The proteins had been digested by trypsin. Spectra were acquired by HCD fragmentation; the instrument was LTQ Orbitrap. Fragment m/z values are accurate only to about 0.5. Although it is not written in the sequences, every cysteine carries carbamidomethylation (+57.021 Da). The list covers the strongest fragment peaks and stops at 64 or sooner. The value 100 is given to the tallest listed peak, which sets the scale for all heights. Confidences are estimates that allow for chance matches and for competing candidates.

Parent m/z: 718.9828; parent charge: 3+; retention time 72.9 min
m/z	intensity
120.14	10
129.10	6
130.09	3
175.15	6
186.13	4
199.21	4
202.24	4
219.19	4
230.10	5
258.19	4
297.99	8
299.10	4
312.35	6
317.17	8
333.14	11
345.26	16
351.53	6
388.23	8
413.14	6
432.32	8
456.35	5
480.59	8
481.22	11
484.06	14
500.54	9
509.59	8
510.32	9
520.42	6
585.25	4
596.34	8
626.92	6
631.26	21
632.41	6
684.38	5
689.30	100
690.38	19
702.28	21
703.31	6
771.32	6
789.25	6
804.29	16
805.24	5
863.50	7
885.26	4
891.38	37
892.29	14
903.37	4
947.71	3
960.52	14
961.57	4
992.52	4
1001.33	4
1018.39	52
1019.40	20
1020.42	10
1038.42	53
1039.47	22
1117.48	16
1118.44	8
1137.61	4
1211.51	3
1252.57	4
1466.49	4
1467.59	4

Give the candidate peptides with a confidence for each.
#1 HCSVFASNDVFSDPCVGTR (0.99)

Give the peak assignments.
[(689.30, "y6"), (1038.42, "y9"), (1018.39, "b9"), (891.38, "y8"), (1039.47, "y9+i"), (631.26, "b5"), (702.28, "b6"), (1019.40, "b9+i"), (690.38, "y6+i"), (804.29, "y7"), (345.26, "y6²⁺"), (1117.48, "b10"), (484.06, "b4"), (892.29, "y8+i"), (333.14, "y3"), (120.14, "imm F"), (500.54, "b9-H2O²⁺"), (1118.44, "b10+i"), (297.99, "b2"), (509.59, "b9²⁺"), (432.32, "y4"), (175.15, "y1"), (351.53, "b6²⁺"), (789.25, "b7"), (703.31, "b6+i"), (632.41, "b5+i"), (771.32, "b7-H2O"), (626.92, "y11²⁺"), (805.24, "y7+i"), (258.19, "y2-H2O"), (885.26, "b8-H2O"), (1001.33, "b9-NH3"), (1137.61, "y10"), (1466.49, "b13"), (903.37, "b8"), (1252.57, "y11")]

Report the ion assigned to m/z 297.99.
m/z: 297.99 | Ion: b2 | Description: the first 2 residues (HC), charge 1+